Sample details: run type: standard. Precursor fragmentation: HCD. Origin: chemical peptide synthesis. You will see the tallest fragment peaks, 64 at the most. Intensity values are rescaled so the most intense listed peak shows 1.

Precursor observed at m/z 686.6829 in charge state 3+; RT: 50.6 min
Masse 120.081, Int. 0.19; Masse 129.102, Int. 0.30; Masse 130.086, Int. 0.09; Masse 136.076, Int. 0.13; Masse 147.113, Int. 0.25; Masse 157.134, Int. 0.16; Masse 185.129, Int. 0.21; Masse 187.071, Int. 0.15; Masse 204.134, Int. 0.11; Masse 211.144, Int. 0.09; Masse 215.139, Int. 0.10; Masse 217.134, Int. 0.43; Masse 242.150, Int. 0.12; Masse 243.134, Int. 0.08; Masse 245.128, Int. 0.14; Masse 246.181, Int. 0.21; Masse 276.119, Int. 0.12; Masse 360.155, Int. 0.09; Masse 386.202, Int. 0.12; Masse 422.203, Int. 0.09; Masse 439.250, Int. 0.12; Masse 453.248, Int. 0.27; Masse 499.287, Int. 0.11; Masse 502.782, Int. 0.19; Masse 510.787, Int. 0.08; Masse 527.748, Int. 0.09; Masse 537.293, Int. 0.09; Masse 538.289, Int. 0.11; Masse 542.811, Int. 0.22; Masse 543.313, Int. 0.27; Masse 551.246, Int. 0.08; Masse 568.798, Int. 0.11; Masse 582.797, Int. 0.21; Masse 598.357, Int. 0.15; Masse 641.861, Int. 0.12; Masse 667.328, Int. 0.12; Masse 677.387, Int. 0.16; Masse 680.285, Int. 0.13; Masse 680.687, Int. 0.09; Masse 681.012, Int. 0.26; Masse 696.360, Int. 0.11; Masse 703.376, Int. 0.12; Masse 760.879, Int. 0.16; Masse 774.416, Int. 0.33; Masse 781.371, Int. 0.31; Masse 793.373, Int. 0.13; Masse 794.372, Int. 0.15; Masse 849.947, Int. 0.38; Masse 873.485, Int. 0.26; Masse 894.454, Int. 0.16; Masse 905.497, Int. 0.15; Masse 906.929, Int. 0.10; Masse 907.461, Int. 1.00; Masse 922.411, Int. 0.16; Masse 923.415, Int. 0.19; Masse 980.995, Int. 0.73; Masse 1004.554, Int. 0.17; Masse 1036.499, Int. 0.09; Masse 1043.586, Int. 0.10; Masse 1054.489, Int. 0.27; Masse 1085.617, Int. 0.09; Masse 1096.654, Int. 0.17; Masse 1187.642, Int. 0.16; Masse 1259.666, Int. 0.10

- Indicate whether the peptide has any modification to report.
  Yes, carbamidomethylation on C9.

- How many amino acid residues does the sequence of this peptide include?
  Peptide length = 16 residues.

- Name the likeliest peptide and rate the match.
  {"PFDLRIYVC[+57.0215]LNEYEVK": "very strong, 99%"}

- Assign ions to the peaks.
  120.08 [Imm-F]; 129.10 [y1-H2O]; 130.09 [y1-NH3]; 136.08 [Imm-Y]; 147.11 [y1]; 217.13 [a2]; 245.13 [b2]; 246.18 [y2]; 360.16 [b3]; 453.25 [b7^2+]; 502.78 [b8^2+]; 527.75 [y8^2+]; 538.29 [y4]; 582.80 [b9^2+]; 667.33 [y5]; 680.69 [precursor-H2O^3+]; 681.01 [precursor-NH3^3+]; 696.36 [b11^2+]; 760.88 [b12^2+]; 781.37 [y6]; 849.95 [y13^2+]; 894.45 [y7]; 905.50 [b7]; 906.93 [b14^2+]; 907.46 [y14^2+]; 981.00 [y15^2+]; 1004.55 [b8]; 1054.49 [y8]; 1259.67 [b10-H2O]